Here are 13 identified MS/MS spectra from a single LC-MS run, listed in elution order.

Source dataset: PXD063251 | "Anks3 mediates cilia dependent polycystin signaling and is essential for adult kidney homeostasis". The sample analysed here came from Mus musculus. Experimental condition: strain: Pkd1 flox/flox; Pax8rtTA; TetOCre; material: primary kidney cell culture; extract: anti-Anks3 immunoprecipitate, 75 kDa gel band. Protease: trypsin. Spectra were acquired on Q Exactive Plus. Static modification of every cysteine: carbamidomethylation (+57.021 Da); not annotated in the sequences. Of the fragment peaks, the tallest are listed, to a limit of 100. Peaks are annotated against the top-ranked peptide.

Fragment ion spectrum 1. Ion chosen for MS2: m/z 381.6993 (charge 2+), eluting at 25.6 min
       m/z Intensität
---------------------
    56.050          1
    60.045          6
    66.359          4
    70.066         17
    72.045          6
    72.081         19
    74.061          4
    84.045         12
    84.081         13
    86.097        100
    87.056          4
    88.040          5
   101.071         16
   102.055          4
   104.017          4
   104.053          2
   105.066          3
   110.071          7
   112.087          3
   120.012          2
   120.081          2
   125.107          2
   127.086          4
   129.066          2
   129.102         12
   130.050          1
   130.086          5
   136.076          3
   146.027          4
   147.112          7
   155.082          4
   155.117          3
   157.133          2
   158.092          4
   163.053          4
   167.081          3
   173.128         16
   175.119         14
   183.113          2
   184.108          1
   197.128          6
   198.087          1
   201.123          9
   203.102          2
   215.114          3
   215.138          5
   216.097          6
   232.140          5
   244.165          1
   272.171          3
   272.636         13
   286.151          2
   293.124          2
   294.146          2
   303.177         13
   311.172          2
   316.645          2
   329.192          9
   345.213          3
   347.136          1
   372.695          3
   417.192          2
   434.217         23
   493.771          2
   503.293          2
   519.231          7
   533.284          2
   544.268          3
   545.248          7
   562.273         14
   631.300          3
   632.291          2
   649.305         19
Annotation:
S immonium: 60.05
Q-NH3 immonium: 84.05
L/I immonium: 86.10
Q immonium: 101.07
M immonium: 104.05
R-NH3 immonium: 112.09
int. AG: 129.07
y1-NH3: 158.09
a2: 173.13
y1: 175.12
b2-H2O: 183.11
int. SQ-H2O: 198.09
b2: 201.12
y2-NH3: 215.11
int. SQ: 216.10
y2: 232.14
y3-NH3: 286.15
y3: 303.18
b3-H2O: 311.17
y6-NH3 2+: 316.65
int. SQM: 347.14
precursor-H2O 2+: 372.70
y4-NH3: 417.19
y4: 434.22
y5-NH3: 545.25
y5: 562.27
y6-H2O: 631.30
y6: 649.31
Best match: LSQMAGR
Estimated probability: 0.99
PTMs: none
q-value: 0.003

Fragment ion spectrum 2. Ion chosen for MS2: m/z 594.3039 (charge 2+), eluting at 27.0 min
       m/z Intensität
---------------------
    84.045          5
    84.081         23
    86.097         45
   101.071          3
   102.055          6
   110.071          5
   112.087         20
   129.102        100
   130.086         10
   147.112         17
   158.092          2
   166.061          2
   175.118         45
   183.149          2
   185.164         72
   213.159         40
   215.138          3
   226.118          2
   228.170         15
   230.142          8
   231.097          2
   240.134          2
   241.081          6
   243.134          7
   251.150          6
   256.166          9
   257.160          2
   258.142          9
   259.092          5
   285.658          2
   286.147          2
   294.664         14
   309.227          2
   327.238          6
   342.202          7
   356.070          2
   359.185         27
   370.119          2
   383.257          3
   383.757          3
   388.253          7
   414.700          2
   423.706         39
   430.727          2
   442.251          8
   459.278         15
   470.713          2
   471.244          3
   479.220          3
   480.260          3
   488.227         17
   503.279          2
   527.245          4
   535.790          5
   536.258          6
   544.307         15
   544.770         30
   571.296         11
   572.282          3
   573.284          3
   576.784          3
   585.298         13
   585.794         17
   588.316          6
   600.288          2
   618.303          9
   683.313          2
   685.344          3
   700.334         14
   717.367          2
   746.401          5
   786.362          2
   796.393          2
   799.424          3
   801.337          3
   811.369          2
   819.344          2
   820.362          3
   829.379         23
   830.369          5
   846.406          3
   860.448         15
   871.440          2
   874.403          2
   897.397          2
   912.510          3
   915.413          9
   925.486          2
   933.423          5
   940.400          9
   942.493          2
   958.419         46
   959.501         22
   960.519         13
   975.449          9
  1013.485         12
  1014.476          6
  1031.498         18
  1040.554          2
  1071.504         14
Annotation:
E-H2O immonium: 84.05
L/I immonium: 86.10
Q immonium: 101.07
E immonium: 102.06
R-NH3 immonium: 112.09
y1-NH3: 158.09
y1: 175.12
a2: 185.16
b2: 213.16
int. LE-CO: 215.14
int. EE-CO: 231.10
int. EE-H2O: 241.08
int. LE: 243.13
int. EE: 259.09
y4-H2O 2+: 285.66
y4-NH3 2+: 286.15
y4 2+: 294.66
b3: 342.20
y5 2+: 359.19
y6-H2O 2+: 414.70
y6 2+: 423.71
y3-NH3: 442.25
y3: 459.28
b4: 471.24
y7-H2O 2+: 479.22
y7 2+: 488.23
y8-NH3 2+: 536.26
y8 2+: 544.77
y4-NH3: 571.30
precursor-H2O 2+: 585.30
precursor-NH3 2+: 585.79
y4: 588.32
b5: 600.29
y5-NH3: 700.33
y5: 717.37
y6-NH3: 829.38
y6: 846.41
y7-NH3: 958.42
y7: 975.45
b8: 1013.49
y8-NH3: 1071.50
Best match: VLEEEEQRR
Estimated probability: 0.99
PTMs: none
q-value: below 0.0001
Another precursor seems to contribute: VKVNKDDIQK [z=2] - y1 147.11, b2 228.17, b3 327.24, y3 388.25, y4 503.28, y6 746.40, y7 860.45, b8 912.51

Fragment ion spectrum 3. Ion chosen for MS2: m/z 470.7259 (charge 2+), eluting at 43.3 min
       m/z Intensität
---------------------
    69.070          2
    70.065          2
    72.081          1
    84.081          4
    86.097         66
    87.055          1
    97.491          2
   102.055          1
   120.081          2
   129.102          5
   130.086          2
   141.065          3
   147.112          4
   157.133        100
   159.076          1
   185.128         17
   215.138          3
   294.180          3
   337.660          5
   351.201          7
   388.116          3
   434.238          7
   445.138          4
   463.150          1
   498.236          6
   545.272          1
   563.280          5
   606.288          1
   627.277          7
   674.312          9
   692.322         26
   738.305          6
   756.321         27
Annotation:
K-NH3 immonium: 84.08
L/I immonium: 86.10
E immonium: 102.06
F immonium: 120.08
y1-H2O: 129.10
y1-NH3: 130.09
y1: 147.11
a2: 157.13
b2: 185.13
y2: 294.18
y3: 351.20
y4-CH4SO: 434.24
int. EEM[+15.9949]G: 463.15
y4: 498.24
y5-CH4SO: 563.28
y5: 627.28
y6-CH4SO: 692.32
y6-H2O: 738.31
y6: 756.32
Best match: AIEEM[+15.9949]GFK
Estimated probability: 0.99
PTMs: oxidation on M5
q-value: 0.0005

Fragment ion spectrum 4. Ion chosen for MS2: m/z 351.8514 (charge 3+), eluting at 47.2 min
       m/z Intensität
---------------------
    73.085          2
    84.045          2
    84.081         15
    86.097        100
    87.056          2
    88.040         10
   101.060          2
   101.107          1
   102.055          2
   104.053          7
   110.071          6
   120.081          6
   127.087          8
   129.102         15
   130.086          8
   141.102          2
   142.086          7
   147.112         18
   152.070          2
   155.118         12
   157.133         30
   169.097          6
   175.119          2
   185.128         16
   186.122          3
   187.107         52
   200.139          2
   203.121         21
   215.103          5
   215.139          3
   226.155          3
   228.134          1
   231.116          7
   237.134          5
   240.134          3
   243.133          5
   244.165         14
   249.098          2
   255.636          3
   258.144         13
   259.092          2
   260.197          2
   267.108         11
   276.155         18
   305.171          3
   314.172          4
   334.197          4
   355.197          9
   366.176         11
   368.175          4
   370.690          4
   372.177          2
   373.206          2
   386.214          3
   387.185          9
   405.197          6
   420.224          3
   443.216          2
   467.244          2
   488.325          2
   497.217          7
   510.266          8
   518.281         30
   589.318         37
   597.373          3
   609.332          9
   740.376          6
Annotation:
E-H2O immonium: 84.05
K-NH3 immonium: 84.08
a1: 88.04
K immonium: 101.11
E immonium: 102.06
M immonium: 104.05
H immonium: 110.07
y1-H2O: 129.10
y1-NH3: 130.09
y1: 147.11
y3 2+: 187.11
b2: 215.10
y2-H2O: 226.16
y2: 244.17
y4 2+: 255.64
y5 2+: 305.17
b3: 314.17
y3-H2O: 355.20
int. VHE: 366.18
int. MVH: 368.18
y6 2+: 370.69
y3: 373.21
y7 2+: 420.22
int. VMVH: 467.24
int. MVHE: 497.22
y4: 510.27
y5: 609.33
y6: 740.38
Best match: DVVMVHEPK
Estimated probability: 0.99
PTMs: none
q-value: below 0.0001

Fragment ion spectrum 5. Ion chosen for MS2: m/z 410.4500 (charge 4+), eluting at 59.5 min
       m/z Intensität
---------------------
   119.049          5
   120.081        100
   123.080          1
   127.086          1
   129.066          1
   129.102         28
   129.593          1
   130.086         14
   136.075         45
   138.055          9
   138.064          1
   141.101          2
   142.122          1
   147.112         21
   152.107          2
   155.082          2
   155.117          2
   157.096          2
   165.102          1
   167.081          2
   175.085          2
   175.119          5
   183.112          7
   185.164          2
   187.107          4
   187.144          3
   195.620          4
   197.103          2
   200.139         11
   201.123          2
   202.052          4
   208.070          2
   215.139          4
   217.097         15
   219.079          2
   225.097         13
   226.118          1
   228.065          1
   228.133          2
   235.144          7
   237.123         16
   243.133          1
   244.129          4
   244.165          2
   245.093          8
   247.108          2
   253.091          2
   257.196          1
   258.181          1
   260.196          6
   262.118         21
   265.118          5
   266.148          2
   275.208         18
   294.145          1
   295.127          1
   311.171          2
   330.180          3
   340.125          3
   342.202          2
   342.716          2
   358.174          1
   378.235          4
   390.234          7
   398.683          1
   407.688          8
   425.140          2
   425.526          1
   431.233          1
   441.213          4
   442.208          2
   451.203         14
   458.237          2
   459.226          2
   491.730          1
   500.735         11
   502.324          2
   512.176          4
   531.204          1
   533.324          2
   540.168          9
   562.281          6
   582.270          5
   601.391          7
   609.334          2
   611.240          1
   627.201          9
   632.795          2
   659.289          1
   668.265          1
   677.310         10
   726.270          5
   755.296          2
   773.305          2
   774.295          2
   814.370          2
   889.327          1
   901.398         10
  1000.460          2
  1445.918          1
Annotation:
F immonium: 120.08
y1-H2O: 129.10
y2-NH3 2+: 129.59
y1-NH3: 130.09
Y immonium: 136.08
y1: 147.11
y3-NH3 2+: 187.11
int. LT-CO: 187.14
y3 2+: 195.62
int. SH-CO: 197.10
int. NL-CO: 200.14
int. LT: 215.14
int. SH: 225.10
int. NL: 228.13
int. TY-CO: 237.12
y4-H2O 2+: 244.13
b2-NH3: 245.09
int. TY-H2O: 247.11
int. HD: 253.09
y2-H2O: 257.20
y2-NH3: 258.18
b2: 262.12
int. TY: 265.12
y2: 275.21
int. SHD: 340.13
b3-NH3: 358.17
y3: 390.23
y7-H2O 2+: 398.68
y7 2+: 407.69
int. HDGD: 425.14
y8 2+: 451.20
b4-H2O: 458.24
b4-NH3: 459.23
y9-H2O 2+: 491.73
y9 2+: 500.74
y5: 562.28
y10 2+: 582.27
y11 2+: 632.80
y6-H2O: 659.29
y6: 677.31
y7: 814.37
y8: 901.40
y9: 1000.46
Best match: FNLTYVSHDGDDKK
Estimated probability: 0.99
PTMs: none
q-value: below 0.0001

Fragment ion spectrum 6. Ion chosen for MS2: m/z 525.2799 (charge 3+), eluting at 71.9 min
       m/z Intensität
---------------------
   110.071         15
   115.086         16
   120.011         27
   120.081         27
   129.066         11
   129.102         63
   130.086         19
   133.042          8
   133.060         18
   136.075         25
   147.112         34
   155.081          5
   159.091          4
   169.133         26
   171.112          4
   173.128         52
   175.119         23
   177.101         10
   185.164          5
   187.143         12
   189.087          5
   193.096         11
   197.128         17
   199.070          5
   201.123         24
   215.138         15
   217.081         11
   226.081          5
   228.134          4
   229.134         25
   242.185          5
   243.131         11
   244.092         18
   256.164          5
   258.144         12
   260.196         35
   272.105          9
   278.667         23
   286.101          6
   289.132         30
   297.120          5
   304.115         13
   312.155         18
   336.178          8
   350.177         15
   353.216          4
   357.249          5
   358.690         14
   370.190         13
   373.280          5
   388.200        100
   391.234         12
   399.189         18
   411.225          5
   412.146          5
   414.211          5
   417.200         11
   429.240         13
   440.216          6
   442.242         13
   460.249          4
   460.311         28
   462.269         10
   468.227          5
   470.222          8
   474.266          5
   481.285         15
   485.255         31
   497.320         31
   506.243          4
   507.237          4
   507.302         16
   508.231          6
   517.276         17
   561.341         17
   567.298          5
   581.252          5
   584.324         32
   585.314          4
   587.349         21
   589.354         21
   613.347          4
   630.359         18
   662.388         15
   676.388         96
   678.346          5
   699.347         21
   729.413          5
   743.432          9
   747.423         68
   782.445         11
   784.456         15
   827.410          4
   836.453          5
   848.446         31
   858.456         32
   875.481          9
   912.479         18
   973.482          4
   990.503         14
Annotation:
y1-H2O: 129.10
y1-NH3: 130.09
a1: 133.04
y1: 147.11
int. VP-CO: 169.13
int. SL-CO: 173.13
y3 2+: 187.14
int. SE-CO: 189.09
int. VP: 197.13
int. SE-H2O: 199.07
int. SL: 201.12
int. SE: 217.08
y2-H2O: 242.19
b4 2+: 243.13
int. DQ: 244.09
y2: 260.20
b2-NH3: 272.11
int. SES-H2O: 286.10
b2: 289.13
int. SES: 304.12
int. PVD: 312.16
b6 2+: 350.18
b3-H2O: 370.19
y3: 373.28
b3: 388.20
int. VPVD: 411.23
b7 2+: 414.21
y8-H2O 2+: 429.24
int. PVDQ: 440.22
y4: 460.31
b4-NH3: 468.23
b4: 485.26
b5-NH3: 567.30
b5: 584.32
y5: 589.35
y6: 676.39
b6: 699.35
y7-H2O: 729.41
y7: 747.42
b7: 827.41
y8-NH3: 858.46
y8: 875.48
y9-NH3: 973.48
y9: 990.50
Best match: CKVPVDQASESLLK
Estimated probability: 0.99
PTMs: only the fixed ones
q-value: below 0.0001

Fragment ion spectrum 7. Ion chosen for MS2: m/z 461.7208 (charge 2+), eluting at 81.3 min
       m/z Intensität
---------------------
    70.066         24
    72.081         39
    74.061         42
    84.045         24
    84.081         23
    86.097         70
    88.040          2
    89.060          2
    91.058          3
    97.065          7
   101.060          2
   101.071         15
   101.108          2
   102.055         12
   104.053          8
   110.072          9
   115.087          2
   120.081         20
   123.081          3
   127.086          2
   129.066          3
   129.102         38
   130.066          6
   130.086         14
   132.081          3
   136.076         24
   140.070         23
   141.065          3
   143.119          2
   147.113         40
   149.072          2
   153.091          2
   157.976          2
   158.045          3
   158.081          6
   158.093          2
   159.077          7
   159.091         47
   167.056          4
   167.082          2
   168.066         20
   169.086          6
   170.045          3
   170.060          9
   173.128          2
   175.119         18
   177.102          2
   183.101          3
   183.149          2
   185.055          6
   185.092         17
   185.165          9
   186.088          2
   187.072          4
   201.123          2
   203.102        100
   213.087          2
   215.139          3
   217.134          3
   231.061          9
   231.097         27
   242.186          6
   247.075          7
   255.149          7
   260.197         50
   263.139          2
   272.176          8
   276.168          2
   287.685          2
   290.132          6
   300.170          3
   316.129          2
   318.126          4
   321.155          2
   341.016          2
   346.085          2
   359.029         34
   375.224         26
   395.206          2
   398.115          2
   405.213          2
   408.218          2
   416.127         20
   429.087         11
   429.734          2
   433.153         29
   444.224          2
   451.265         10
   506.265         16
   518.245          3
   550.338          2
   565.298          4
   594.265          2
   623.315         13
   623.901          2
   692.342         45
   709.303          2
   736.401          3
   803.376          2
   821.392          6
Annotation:
a1: 74.06
E-H2O immonium: 84.05
K-NH3 immonium: 84.08
L/I immonium: 86.10
D immonium: 88.04
K immonium: 101.11
E immonium: 102.06
M immonium: 104.05
y1-H2O: 129.10
y1-NH3: 130.09
y1: 147.11
W immonium: 159.09
a2: 203.10
b2-H2O: 213.09
b2: 231.10
y2-H2O: 242.19
int. MD: 247.08
y2: 260.20
int. WM-CO: 290.13
int. EW: 316.13
int. WM: 318.13
y3: 375.22
int. WMD: 433.15
y4: 506.27
y5: 692.34
y6-H2O: 803.38
y6: 821.39
Best match: TEWMDLK
Estimated probability: 0.99
PTMs: none
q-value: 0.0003

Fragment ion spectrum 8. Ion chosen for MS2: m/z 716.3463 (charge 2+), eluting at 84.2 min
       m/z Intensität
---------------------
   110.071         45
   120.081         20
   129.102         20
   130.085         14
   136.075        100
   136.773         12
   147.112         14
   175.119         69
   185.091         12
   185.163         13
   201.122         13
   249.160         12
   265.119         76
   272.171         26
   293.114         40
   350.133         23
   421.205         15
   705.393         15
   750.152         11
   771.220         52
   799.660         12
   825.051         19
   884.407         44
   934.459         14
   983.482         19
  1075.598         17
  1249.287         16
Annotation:
F immonium: 120.08
y1-H2O: 129.10
y1-NH3: 130.09
Y immonium: 136.08
y1: 147.11
int. TV: 201.12
a2: 265.12
b2: 293.11
b3: 350.13
y6-CH4SO: 705.39
y7: 884.41
y8: 983.48
Best match: YEGVVDM[+15.9949]FQTVK
Estimated probability: 0.90
PTMs: oxidation on M7
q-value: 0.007

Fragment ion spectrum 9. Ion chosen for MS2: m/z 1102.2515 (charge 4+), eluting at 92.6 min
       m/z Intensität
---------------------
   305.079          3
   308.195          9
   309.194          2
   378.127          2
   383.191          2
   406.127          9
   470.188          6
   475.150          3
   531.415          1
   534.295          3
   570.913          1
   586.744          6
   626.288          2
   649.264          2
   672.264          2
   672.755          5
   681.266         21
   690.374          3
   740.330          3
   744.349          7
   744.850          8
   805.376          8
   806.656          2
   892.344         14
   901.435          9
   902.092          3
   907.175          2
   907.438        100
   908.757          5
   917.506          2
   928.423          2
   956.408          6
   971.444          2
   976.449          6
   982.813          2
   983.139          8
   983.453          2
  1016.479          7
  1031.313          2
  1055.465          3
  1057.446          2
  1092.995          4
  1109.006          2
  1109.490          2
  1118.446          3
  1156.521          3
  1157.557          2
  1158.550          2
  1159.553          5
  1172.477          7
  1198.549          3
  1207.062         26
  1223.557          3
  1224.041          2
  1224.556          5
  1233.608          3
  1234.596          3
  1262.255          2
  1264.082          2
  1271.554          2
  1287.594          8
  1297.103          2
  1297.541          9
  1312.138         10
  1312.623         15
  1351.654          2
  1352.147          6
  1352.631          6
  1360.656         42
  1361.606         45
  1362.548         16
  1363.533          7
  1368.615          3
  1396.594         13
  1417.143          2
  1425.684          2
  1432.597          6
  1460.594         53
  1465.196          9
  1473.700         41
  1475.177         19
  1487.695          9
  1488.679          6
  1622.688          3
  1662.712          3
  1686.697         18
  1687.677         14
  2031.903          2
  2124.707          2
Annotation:
b2: 305.08
int. PPL: 308.20
a3: 378.13
int. PVAD: 383.19
b3: 406.13
int. PENE: 470.19
b4-H2O: 475.15
int. PEPPL: 534.30
b11-H2O 2+: 672.26
b11-NH3 2+: 672.76
b11 2+: 681.27
y13 2+: 744.35
y13 2+ isotope: 744.85
b7: 892.34
y8-H2O: 901.44
y25 3+: 907.44
y9: 976.45
y27 3+: 982.81
y27 3+ isotope: 983.14
y20 2+: 1109.01
b9: 1118.45
y21 2+: 1158.55
y22-NH3 2+: 1198.55
y22 2+: 1207.06
y34 3+: 1262.26
y24 2+: 1312.14
y25-H2O 2+: 1351.65
y25-NH3 2+: 1352.15
y25 2+: 1360.66
b12-CH4SO: 1396.59
a12: 1432.60
b12: 1460.59
y27-NH3 2+: 1465.20
y27 2+: 1473.70
y13: 1487.70
b14-CH4SO: 1622.69
b14: 1686.70
Best match: [+42.0106]-M[+15.9949]DTSENRPENEVPEPPLPVADQVSNDERPEGGAEEEEKK
Estimated probability: 0.90
PTMs: acetylation on the N-terminus and oxidation on M1
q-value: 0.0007

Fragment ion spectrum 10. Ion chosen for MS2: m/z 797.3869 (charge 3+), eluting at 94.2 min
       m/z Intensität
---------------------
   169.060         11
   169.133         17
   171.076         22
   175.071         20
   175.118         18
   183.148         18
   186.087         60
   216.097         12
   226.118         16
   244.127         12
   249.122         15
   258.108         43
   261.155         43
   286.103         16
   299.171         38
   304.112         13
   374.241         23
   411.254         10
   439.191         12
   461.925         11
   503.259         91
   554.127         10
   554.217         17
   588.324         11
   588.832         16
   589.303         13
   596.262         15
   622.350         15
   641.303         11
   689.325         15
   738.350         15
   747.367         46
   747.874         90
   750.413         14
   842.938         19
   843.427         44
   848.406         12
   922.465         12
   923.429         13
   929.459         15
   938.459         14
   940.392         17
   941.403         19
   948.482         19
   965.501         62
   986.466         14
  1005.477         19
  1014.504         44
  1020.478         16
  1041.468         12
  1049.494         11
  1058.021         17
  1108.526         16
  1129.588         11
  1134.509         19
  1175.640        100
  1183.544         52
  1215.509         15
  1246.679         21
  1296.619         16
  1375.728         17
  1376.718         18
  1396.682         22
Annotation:
b2: 175.07
y2-NH3: 244.13
b3-H2O: 258.11
y2: 261.16
int. TSD-H2O: 286.10
int. TSD: 304.11
y3: 374.24
int. THEA: 439.19
y10 2+: 588.32
y5: 622.35
y6: 750.41
y8-NH3: 948.48
y8: 965.50
y18 2+: 1014.50
y19 2+: 1058.02
y10: 1175.64
b12: 1215.51
y11: 1246.68
y12: 1375.73
Best match: SSTSDALDTHEAPLSQQTFLNK
Estimated probability: 0.99
PTMs: none
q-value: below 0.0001

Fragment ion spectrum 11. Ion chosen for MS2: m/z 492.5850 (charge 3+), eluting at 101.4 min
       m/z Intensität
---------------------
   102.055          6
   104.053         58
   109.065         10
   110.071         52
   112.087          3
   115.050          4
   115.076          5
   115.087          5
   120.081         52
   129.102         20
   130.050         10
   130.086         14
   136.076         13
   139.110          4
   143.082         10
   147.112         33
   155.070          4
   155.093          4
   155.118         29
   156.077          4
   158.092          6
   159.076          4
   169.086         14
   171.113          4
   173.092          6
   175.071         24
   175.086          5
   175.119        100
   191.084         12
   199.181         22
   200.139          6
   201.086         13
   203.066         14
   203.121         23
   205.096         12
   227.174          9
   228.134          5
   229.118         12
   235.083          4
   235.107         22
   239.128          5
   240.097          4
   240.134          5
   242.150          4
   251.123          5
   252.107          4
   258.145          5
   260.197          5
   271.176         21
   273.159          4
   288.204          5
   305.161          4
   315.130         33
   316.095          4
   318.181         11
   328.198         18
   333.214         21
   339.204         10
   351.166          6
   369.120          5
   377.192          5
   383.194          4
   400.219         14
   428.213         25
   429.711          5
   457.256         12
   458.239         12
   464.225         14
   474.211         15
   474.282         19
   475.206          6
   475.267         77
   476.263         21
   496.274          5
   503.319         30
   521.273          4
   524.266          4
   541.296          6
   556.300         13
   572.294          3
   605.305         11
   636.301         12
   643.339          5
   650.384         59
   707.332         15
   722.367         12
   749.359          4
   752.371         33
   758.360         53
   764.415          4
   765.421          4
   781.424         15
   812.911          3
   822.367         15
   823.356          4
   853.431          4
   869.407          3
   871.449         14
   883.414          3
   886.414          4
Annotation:
E immonium: 102.06
M immonium: 104.05
y1-H2O: 129.10
y1-NH3: 130.09
y1: 147.11
a2: 173.09
b2: 201.09
y2: 260.20
b3: 315.13
a4: 400.22
b4: 428.21
y4: 521.27
b5-NH3: 524.27
b5: 541.30
y5: 636.30
y6-CH4SO: 643.34
y6: 707.33
y7: 822.37
y8-CH4SO: 871.45
Best match: AENLLLDADM[+15.9949]NIK
Estimated probability: 0.99
PTMs: oxidation on M10
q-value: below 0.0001
Another precursor seems to contribute: DSMFGISVK [z=2] - b2 203.07, y3 333.21, y5 503.32, y6 650.38, y7 781.42

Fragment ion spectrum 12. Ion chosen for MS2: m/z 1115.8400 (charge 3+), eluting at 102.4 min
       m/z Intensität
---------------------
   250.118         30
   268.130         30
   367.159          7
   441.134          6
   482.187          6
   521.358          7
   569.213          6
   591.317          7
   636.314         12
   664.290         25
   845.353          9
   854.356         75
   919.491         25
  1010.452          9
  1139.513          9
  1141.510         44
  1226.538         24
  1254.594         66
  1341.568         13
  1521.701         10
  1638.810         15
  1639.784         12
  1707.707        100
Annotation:
int. PGPD: 367.16
int. PGPDD: 482.19
y5: 636.31
b7: 664.29
y16-H2O 2+: 845.35
y16 2+: 854.36
y9: 1010.45
b12: 1141.51
y11: 1226.54
b13: 1254.59
y12: 1341.57
b16-H2O: 1521.70
b17: 1638.81
y16: 1707.71
Best match: GPEGPPEPPPADIPSTVPGPDDSEGTTDTSLCR
Estimated probability: 0.90
PTMs: only the fixed ones
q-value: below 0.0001

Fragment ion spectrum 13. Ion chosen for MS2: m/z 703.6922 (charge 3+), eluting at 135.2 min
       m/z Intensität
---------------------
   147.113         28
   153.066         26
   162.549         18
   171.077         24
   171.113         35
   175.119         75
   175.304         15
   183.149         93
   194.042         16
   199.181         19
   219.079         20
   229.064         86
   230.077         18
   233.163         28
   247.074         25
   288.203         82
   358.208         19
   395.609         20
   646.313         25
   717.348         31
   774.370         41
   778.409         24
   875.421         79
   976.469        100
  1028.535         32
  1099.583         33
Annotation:
b2: 171.11
y1: 175.12
y2: 288.20
y5: 646.31
y6: 717.35
y7: 774.37
y8: 875.42
y9: 976.47
Best match: VAEQLFFGQITTGAQDDLR
Estimated probability: 0.90
PTMs: none
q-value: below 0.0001